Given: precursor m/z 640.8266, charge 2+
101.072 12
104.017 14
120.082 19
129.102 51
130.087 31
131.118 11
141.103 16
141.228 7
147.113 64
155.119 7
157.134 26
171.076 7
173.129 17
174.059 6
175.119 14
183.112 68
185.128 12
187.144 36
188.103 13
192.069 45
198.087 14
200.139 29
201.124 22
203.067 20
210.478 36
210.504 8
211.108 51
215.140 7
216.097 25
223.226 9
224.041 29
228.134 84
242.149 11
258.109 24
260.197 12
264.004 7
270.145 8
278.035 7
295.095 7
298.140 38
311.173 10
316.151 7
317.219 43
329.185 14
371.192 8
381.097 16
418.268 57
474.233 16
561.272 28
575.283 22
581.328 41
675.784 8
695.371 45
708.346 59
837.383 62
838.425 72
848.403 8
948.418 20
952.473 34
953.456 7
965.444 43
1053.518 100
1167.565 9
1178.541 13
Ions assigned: 129.102 y1-H2O; 130.087 y1-NH3; 147.113 y1; 188.103 internal NT-CO; 198.087 internal NT-H2O; 200.139 a2; 211.108 b2-NH3; 216.097 internal NT; 228.134 b2; 258.109 internal NE[+14.0157]; 260.197 y2; 311.173 b3-H2O; 317.219 y3; 329.185 b3; 418.268 y4; 575.283 y10-H2O(2+); 581.328 y5; 695.371 y6; 838.425 y7; 952.473 y8; 1053.518 y9; 1167.565 y10
Proposed sequence: LNTNE[+14.0157]NYTGLK
Estimated probability: 0.90
Elemental formula: C55H89N15O20
Bond coverage: 10 of 10
Protein: Lipoyl synthase (lipA, O32129)
Organism: Bacillus subtilis
Neutral mass: 1279.639 Da
Stretches of unproven order: none

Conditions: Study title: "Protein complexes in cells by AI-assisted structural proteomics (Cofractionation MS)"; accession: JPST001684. Sample: Bacillus subtilis subsp. subtilis str. 168. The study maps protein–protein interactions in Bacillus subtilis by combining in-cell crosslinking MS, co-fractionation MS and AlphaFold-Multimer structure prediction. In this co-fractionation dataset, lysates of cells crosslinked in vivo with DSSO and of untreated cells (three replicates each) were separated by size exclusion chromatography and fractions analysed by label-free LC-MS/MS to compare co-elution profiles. Experimental condition: strain: 168. Enzymatic digestion was performed using trypsin. Run on Q Exactive.